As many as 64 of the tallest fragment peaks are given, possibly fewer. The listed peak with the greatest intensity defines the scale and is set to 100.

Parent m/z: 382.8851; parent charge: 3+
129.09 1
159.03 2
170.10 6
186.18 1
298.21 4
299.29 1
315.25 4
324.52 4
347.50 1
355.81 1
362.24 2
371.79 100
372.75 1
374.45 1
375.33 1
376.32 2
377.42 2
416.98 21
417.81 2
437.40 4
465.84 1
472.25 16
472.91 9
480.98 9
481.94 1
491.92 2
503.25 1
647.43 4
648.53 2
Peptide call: TNRQFQKPK
Assignment confidence: 55%
Runners-up: n/a
Neutral mass: 1145.633 Da
Peaks accounted for: 472.25 (a4)

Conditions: Peptides were produced with trypsin as the protease. Fragments were measured at unit resolution, so match them within 0.5 m/z.